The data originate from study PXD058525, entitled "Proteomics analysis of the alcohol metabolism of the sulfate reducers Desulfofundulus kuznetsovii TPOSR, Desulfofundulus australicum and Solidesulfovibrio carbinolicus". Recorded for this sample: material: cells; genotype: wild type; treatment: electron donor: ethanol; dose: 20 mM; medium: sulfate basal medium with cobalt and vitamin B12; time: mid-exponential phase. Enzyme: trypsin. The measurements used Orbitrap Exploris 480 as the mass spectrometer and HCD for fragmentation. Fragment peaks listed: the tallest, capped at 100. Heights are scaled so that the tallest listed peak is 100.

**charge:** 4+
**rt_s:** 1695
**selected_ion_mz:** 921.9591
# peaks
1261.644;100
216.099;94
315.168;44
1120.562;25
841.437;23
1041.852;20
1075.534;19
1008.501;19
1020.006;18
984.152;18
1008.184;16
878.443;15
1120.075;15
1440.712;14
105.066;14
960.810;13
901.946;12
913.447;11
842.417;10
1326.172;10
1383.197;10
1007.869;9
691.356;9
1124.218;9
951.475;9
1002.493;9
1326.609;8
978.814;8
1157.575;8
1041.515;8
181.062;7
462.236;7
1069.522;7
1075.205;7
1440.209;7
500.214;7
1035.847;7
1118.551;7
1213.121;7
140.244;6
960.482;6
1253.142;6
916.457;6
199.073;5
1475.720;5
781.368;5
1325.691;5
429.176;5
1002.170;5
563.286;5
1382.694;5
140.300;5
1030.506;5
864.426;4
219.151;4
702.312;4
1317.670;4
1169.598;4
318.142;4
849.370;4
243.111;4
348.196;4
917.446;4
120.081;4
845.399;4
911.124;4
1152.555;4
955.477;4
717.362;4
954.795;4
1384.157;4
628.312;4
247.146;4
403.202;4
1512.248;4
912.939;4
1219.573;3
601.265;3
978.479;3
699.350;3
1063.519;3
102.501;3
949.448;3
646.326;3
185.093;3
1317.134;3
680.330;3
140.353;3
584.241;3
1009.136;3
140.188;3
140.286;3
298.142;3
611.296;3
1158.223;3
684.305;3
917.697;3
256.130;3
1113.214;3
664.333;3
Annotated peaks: y23 2+ = 1261.644 | b2 = 216.099 | b3 = 315.168 | y23 3+ = 841.437 | y29 3+ iso1 = 1041.852 | y30 3+ iso1 = 1075.534 | y18 2+ = 1020.006 | y27 3+ = 984.152 | y20 2+ = 1120.075 | b27 2+ iso1 = 1440.712 | b27 3+ iso1 = 960.810 | y16 2+ = 901.946 | b26 2+ = 1383.197 | y6 = 691.356 | y31 3+ = 1124.218 | y17 2+ = 951.475 | y29 3+ = 1041.515 | b4 = 462.236 | y30 3+ = 1075.205 | b27 2+ = 1440.209 | y22 2+ = 1213.121 | b27 3+ = 960.482 | y23-NH3 2+ = 1253.142 | b2-NH3 = 199.073 | y27 2+ = 1475.720 | y14 2+ = 781.368 | ADNQ internal = 429.176 | b5 = 563.286 | y25 2+ = 1382.694 | VF-CO internal = 219.151 | y21 2+ = 1169.598 | NQ internal = 243.111 | VFT internal = 348.196 | precursor-H2O 4+ = 917.446 | immonium F = 120.081 | y15 2+ = 845.399 | b7-H2O = 717.362 | VF internal = 247.146 | MTLG internal = 403.202 | y11 = 1219.573 | b6-H2O = 646.326 | PS internal = 185.093 | y18 3+ = 680.330 | b3-NH3 = 298.142 | precursor-NH3 4+ = 917.697 | b6 = 664.333
Putative peptide: SQVFTTAADNQPSVSIHVLQGERPMANDNMTLGR
Chance of being right: 99%
PTMs: none
Calculated monoisotopic mass: 3683.7784 Da
Error: +7.8 ppm
Intensity explained: 63%
From protein: Chaperone protein DnaK (dnaK, A0A4P6HJ80)
Position in protein: 416-449
Order not shown by the fragments: S1-Q2, A8-D9, N10-Q11, S15-I16, G21-R23, P24-A26, N29-R34